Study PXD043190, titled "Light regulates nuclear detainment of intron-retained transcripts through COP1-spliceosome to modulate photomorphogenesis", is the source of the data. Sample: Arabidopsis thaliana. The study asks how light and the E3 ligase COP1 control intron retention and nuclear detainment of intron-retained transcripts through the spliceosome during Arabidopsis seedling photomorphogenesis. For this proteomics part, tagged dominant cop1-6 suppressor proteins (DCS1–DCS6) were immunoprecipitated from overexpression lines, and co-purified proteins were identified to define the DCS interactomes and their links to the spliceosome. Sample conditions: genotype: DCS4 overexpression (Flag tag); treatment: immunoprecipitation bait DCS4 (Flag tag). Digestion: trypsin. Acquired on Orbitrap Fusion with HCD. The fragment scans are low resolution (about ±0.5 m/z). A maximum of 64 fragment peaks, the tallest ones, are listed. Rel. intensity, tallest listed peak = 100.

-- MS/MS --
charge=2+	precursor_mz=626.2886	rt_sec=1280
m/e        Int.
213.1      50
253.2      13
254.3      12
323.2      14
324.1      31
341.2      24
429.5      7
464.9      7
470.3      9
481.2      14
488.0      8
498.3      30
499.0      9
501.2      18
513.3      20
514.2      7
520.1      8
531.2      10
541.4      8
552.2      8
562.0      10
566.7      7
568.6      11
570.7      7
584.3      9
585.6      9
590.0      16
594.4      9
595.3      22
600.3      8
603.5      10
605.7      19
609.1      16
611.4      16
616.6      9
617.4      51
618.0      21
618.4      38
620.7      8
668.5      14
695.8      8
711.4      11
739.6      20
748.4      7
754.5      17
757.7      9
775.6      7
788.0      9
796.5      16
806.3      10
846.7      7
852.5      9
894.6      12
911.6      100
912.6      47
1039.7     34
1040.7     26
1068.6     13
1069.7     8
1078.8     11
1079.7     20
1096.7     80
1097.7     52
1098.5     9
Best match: RPEDIGAGDQGH
Confidence: firm
Explained intensity: 58%; Bond coverage: 8 of 11; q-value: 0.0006; Cleavage: one end was not made by the enzyme
Annotation:
y2 213.1
y3-H2O 323.2
y3 341.2
a4 470.3
b4-NH3 481.2
b4 498.3
y5 513.3
y5 isotope 514.2
y6 584.3
b5-NH3 594.4
b5 611.4
parent-H2O++ 617.4
b6 668.5
b7 739.6
y8 754.5
b8 796.5
y9-NH3 852.5
b9 911.6
b9 isotope 912.6
b10 1039.7
b10 isotope 1040.7
b11 1096.7
b11 isotope 1097.7